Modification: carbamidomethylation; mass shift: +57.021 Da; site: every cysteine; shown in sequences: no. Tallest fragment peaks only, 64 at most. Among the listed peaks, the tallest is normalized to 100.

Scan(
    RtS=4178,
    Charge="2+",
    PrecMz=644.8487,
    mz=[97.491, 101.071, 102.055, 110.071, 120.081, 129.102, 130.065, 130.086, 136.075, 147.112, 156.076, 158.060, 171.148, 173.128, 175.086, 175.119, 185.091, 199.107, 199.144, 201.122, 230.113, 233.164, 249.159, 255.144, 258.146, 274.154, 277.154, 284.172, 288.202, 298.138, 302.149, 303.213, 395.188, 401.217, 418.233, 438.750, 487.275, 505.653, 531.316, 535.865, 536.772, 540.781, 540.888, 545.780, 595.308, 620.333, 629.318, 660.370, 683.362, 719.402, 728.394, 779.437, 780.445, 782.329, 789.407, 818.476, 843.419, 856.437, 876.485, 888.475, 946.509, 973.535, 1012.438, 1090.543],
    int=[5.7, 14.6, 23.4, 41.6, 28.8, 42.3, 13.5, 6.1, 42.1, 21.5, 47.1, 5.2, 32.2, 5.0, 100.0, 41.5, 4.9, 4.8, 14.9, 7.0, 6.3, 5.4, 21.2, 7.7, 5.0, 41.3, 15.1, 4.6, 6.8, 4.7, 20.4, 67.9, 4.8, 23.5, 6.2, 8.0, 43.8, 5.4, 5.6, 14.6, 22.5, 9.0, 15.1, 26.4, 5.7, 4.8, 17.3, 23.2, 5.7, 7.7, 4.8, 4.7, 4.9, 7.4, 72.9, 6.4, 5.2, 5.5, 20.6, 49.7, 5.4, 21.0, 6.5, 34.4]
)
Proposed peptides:
  VVW[Oxidation]VEEIDKR (0.45)
  VVW[Oxidation]VEELDKR (0.45)
Measured neutral mass: 1287.683 Da
Fragment assignments (best match): E immonium = 102.055; a2 = 171.148; y1 = 175.119; b2 = 199.144; y2 = 303.213; b3 = 401.217; y3 = 418.233; y4 = 531.316; y8-H2O++ = 536.772; y8++ = 545.780; y9++ = 595.308; b5 = 629.318; y5 = 660.370; y6 = 789.407; y7 = 888.475; y8 = 1090.543

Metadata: The biological material was derived from Mus musculus. The study asks how Anks3 mediates cilia-dependent polycystin signaling in the kidney. Anks3 was immunoprecipitated from primary kidney cell cultures of an inducible Pkd1 conditional mouse line, with (Pkd1 knockout) or without (wild type) in vitro doxycycline induction, three mice each. The Anks3 interactors and phosphorylation changes were compared by label-free proteomics. Conditions of this sample: strain: Pkd1 flox/flox; Pax8rtTA; TetOCre; material: primary kidney cell culture; extract: anti-Anks3 immunoprecipitate, 75 kDa gel band. Protease: trypsin. Data acquired on Q Exactive Plus.